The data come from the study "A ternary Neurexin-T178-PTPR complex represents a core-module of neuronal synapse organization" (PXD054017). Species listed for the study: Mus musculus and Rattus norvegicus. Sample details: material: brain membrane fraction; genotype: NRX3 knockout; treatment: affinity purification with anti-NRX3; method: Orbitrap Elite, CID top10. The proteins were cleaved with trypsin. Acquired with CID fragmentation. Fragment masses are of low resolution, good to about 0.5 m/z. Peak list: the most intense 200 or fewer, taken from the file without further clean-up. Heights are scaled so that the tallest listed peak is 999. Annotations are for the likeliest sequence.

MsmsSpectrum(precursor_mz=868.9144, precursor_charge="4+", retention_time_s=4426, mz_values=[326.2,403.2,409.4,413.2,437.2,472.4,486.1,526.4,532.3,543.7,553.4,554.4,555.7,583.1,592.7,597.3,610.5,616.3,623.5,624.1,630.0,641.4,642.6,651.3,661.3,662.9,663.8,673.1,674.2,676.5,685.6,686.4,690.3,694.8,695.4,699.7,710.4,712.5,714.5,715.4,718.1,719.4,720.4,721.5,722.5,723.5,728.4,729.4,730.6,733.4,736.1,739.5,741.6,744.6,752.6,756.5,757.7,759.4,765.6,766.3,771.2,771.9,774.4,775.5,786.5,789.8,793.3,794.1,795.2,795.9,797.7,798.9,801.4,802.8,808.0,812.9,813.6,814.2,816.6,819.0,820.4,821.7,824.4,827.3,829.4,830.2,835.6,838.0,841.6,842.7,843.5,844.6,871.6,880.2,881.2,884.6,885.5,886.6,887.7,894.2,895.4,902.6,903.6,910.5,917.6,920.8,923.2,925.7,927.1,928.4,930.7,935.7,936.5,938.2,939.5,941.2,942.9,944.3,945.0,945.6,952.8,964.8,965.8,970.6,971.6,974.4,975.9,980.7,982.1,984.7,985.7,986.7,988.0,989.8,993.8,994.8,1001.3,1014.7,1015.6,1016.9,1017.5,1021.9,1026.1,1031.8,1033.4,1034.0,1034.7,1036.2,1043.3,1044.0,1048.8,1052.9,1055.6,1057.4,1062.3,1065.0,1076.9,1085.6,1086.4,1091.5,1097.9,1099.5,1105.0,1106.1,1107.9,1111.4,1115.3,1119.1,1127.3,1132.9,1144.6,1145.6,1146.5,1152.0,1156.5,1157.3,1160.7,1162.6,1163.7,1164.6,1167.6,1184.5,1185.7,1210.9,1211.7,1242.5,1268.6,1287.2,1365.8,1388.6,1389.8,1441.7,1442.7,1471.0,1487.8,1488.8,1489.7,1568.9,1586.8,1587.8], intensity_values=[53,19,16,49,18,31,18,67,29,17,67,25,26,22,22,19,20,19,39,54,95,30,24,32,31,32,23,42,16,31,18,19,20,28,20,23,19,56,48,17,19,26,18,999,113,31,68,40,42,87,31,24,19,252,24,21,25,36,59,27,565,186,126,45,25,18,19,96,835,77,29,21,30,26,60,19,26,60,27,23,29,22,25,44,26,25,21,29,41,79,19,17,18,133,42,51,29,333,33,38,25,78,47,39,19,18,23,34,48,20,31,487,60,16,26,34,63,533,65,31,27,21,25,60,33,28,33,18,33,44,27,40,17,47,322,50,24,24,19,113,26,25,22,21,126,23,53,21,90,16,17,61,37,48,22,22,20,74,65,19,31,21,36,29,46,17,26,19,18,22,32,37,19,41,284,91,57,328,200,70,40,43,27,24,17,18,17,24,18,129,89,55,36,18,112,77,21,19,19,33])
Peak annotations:
mz,ion
413.2,y3
532.3,b5
630.0,y16^3
641.4,y5
661.3,b6
721.5,y12^2
728.4,y6
729.4,y6 M+1
744.6,b13^2
771.2,y20^3
774.4,b7
775.5,b7 M+1
794.1,b14^2
795.2,y13^2
880.2,y15^2
886.6,b16^2
902.6,b8
903.6,b8 M+1
944.3,y16^2
970.6,y8
971.6,y8 M+1
993.8,y17^2
1016.9,b18^2
1033.4,b9
1043.3,y18^2
1085.6,y9
1086.4,y9 M+1
1156.5,y20^2
1162.6,b10
1163.7,b10 M+1
1184.5,y10
1185.7,y10 M+1
1388.6,b12
1389.8,b12 M+1
1441.7,y12
1442.7,y12 M+1
1487.8,b13
1488.8,b13 M+1
ID: TGMLEELQMEPEVVQGLFPC(cam)VDELSDIHTR (prob. 99%)
PTMs: carbamidomethylation on C20
Molecular formula: C149H238N38O51S3
Explained intensity: 54%
Backbone bonds with an ion: 19 of 29
Stretches of unproven order: T1-E5, P11-E12, P19-C20, E23-L24, D26-I27, H28-R30